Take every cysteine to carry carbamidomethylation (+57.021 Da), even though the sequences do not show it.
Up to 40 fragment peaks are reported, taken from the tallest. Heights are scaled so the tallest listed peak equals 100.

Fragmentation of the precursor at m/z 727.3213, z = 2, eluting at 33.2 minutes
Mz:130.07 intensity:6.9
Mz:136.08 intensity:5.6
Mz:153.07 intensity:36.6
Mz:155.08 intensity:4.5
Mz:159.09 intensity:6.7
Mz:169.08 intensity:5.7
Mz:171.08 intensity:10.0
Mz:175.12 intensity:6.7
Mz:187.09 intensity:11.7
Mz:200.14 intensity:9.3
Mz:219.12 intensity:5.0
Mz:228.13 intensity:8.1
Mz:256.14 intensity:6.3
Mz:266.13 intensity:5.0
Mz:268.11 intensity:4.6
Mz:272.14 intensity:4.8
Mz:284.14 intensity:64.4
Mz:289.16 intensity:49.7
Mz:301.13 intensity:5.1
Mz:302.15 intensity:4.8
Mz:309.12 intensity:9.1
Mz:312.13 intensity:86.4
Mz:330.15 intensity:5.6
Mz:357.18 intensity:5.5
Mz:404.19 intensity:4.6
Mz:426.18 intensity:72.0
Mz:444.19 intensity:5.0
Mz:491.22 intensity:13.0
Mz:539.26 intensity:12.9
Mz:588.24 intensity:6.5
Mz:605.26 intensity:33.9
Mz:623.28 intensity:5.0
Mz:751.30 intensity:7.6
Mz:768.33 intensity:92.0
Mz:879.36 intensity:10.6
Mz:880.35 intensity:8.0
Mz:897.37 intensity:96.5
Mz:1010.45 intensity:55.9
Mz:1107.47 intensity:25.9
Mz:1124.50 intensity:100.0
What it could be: {"[Acetyl]-TWNLEYNSDNR": "85%"}
PTMs: acetylation on the N-terminus
Molecular formula: C62H88N18O23
Calculated monoisotopic mass: 1452.6270 Da
Precursor mass error: +0.7 ppm
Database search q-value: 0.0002
Measured neutral mass: 1452.628 Da
Stretches of unproven order: T1-W2
Fragment matches: {"136.08": "imm. Y", "159.09": "imm. W", "175.12": "y1", "200.14": "int. NL-CO", "228.13": "int. NL", "272.14": "y2-NH3", "289.16": "y2", "301.13": "int. WN", "302.15": "a2", "312.13": "b2-H2O", "330.15": "b2", "357.18": "int. NLE", "404.19": "y3", "426.18": "b3-H2O", "444.19": "b3", "491.22": "y4", "539.26": "b4-H2O", "588.24": "y5-NH3", "605.26": "y5", "751.30": "y6-NH3", "768.33": "y6", "879.36": "y7-H2O", "880.35": "y7-NH3", "897.37": "y7", "1010.45": "y8", "1107.47": "y9-NH3", "1124.50": "y9"}

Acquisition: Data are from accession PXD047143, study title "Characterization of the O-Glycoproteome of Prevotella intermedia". This one is from Prevotella intermedia ATCC 25611 = DSM 20706. The protein sample was treated with trypsin for digestion. Instrument of acquisition: Orbitrap Fusion Lumos.